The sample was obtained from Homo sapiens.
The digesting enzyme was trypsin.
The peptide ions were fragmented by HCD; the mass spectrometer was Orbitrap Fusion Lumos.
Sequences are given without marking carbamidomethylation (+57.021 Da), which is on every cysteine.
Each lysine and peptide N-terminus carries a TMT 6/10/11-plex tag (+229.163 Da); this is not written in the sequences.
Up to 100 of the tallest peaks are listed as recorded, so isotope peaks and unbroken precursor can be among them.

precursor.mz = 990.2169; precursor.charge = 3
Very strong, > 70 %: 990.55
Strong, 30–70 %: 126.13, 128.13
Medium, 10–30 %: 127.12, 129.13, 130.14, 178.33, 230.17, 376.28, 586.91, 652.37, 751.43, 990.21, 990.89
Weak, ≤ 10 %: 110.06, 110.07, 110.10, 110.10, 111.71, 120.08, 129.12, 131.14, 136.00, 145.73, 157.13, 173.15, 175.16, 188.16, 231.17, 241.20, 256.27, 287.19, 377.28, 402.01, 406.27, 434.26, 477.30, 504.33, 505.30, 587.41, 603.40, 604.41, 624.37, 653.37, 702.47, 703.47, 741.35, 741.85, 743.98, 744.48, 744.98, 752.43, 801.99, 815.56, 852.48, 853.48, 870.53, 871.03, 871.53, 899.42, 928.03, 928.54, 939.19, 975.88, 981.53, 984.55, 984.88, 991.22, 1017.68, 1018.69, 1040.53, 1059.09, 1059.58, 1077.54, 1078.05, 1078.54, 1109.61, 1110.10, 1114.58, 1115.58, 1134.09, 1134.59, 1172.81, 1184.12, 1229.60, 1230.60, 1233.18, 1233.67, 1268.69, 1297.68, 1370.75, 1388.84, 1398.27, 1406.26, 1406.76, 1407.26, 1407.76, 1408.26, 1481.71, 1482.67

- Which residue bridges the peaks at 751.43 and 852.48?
  The residue matching the gap of 101.05 is threonine (T), residue mass 101.05.

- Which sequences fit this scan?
  GFAFVTFDDHDTVDKIVVQK, probability 0.99

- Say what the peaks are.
  imm(H) = 110.07, imm(F) = 120.08, tag reporter = 126.13, tag reporter = 127.12, tag reporter = 128.13, tag reporter = 129.13, tag reporter = 130.14, tag reporter = 131.14, tag ion = 230.17, tag ion iso1 = 231.17, b1 = 287.19, y1 = 376.28, y1 iso1 = 377.28, a2 = 406.27, b2 = 434.26, a3 = 477.30, y2 = 504.33, b3 = 505.30, y6^2+ = 586.91, y6^2+ iso1 = 587.41, y3 = 603.40, y3 iso1 = 604.41, a4 = 624.37, b4 = 652.37, b4 iso1 = 653.37, y4 = 702.47, b11^2+ = 741.35, b11^2+ iso1 = 741.85, y9^2+ = 744.48, y9^2+ iso1 = 744.98, b5 = 751.43, y10^2+ = 801.99, y5 = 815.56, b6 = 852.48, b6 iso1 = 853.48, y11^2+ = 870.53, y11^2+ iso1 = 871.03, y11^2+ iso2 = 871.53, y12^2+ = 928.03, p-NH3^3+ = 984.55, p-NH3^3+ iso1 = 984.88, p^3+ = 990.21, y14^2+ = 1059.09, y14^2+ iso1 = 1059.58, b15^2+ = 1077.54, b15^2+ iso1 = 1078.05, y15^2+ = 1109.61, b8 = 1114.58, b8 iso1 = 1115.58, b16^2+ = 1134.09, b16^2+ iso1 = 1134.59, y6 = 1172.81, b9 = 1229.60, b9 iso1 = 1230.60

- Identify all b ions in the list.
  b1, b2, b3, b4, b5, b6, b8, b9, b11, b15 and b16.